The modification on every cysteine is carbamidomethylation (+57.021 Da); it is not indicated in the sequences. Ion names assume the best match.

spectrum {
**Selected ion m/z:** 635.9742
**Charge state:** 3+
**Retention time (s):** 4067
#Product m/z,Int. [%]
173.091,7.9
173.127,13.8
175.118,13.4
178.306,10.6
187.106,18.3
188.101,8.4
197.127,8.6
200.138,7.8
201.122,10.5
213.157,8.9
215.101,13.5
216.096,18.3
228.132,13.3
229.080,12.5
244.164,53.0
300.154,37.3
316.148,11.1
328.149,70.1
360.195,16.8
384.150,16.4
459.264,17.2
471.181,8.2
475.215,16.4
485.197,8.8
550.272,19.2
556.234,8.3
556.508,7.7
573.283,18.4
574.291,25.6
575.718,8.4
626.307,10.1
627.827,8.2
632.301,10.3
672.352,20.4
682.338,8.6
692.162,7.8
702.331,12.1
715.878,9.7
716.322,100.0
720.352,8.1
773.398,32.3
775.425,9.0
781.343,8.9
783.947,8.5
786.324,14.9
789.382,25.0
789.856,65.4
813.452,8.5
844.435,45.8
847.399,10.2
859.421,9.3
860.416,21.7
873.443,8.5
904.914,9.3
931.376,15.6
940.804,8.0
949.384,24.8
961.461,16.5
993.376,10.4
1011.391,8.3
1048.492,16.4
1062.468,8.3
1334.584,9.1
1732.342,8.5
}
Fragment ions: y2 (244.164); y5 (573.283); y6 (672.352); y7 (773.398); y8 (844.435); b2 (216.096); b8 (786.324); b9 (949.384); b10 (1062.468); b5-H2O (485.197); b6-H2O (556.234); b9-H2O (931.376); a2 (188.101); int. TVD (316.148)
Peptide matches:
* NTGTEAPDYLATVDVDPK | 0.90
Calculated mass: 1904.9004 Da; Matched intensity: 26%; Backbone bonds with an ion: 8 of 17; Species: Homo sapiens; Precursor neutral mass: 1904.901 Da

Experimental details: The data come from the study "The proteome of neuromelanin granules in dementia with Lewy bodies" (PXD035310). Sample: Homo sapiens. Laser microdissected neuromelanin granules or surrounding substantia nigra tissue; formic acid, sonication, DTT/iodoacetamide, trypsin digestion; nano LC C18 105 min gradient on Orbitrap Fusion Lumos, DDA with HCD or PRM; label-free quantification. For digestion, trypsin was used. The fragmentation method was HCD, and the measurements were made on Orbitrap Fusion Lumos.